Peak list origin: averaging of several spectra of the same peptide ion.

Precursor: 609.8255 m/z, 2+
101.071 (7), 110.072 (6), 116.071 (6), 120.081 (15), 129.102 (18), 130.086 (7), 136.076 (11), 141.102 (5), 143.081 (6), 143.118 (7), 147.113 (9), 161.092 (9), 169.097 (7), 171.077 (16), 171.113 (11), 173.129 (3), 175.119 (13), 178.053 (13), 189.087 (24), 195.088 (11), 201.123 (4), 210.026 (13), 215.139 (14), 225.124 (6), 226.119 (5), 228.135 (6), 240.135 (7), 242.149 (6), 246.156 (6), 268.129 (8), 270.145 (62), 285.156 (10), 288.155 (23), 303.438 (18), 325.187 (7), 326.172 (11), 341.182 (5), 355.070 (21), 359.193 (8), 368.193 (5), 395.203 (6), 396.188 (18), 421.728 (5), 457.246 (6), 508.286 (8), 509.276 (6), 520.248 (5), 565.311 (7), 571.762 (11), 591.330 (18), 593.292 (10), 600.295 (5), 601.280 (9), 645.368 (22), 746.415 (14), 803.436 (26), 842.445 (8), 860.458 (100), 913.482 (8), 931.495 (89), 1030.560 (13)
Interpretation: STVAGGTGTQLAR
Confidence: secure
Modified residues: none; Chemical formula: C49H87N17O19; Theoretical neutral mass: 1217.6364 Da; Cleavages seen: 8 of 12
What each peak is:
ion	m/z
y9	860.46
y10	931.50
b3-H2O	270.15
y8	803.44
b2	189.09
b3	288.16
y6	645.37
b2-H2O	171.08
y7	746.42
y1	175.12
y11	1030.56
int(VA)	171.11
int(VAGG)	285.16
a2	161.09
y9-H2O	842.45
y10-H2O	913.48
b4	359.19
int(VA-CO)	143.12
Imm-Q	101.07
int(VAG)	228.14
y10-H2O^2+	457.25
y2	246.16
int(QL)	242.15
y9-H2O^2+	421.73
b4-H2O	341.18
int(TV)	201.12
int(TV-CO)	173.13

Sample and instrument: The sample is from Escherichia coli. The method of fragmentation was HCD.